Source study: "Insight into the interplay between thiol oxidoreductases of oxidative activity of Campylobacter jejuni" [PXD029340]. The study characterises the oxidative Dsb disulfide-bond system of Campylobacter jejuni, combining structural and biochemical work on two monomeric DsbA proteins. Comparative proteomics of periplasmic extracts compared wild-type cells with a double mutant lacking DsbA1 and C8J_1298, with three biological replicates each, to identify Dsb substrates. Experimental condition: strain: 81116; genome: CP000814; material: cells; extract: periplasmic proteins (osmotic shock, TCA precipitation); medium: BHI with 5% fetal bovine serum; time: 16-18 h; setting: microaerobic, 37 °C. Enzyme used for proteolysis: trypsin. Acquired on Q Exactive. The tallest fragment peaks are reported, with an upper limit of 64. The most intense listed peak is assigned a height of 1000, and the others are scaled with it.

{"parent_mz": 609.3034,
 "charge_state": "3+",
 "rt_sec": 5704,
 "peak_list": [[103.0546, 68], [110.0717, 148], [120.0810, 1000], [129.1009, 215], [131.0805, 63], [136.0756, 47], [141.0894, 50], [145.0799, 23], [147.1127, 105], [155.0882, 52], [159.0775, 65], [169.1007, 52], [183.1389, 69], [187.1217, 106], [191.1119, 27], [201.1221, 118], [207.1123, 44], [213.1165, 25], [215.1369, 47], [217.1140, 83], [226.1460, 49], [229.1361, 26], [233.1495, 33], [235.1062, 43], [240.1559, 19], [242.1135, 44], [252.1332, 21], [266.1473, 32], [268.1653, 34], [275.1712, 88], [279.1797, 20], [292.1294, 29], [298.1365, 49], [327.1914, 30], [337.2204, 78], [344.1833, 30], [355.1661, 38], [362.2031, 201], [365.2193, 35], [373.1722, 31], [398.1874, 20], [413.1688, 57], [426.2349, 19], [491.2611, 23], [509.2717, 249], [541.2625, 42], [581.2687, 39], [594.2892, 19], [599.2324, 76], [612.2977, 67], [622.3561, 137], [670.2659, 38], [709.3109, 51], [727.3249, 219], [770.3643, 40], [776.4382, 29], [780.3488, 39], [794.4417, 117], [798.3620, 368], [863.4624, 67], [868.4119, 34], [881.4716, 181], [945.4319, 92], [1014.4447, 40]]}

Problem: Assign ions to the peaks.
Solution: 147.1127 y1, 275.1712 y3, 362.2031 y4, 509.2717 y5, 622.3561 y6, 794.4417 y8, 881.4716 y9, 426.2349 b4, 541.2625 b5, 612.2977 b6, 727.3249 b7, 798.3620 b8, 945.4319 b9, 129.1009 y1-H2O, 201.1221 y2-NH3, 491.2611 y5-H2O, 863.4624 y9-H2O, 279.1797 b3-H2O, 594.2892 b6-H2O, 298.1365 b6-NH3²⁺, 709.3109 b7-H2O, 780.3488 b8-H2O, 1014.4447 b10-H2O, 770.3643 a8, 131.0805 int. SA-CO, 159.0775 int. SA, 207.1123 int. FS-CO, 215.1369 int. TL, 235.1062 int. FS, 292.1294 int. FSG, 413.1688 int. PAED, 599.2324 int. PAEDAD, 120.0810 imm(F)

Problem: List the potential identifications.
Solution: KPAEDADAFSATLFSGAK
ID confidence: 99%

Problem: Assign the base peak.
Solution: m/z 120.0810: imm(F), the immonium ion of phenylalanine.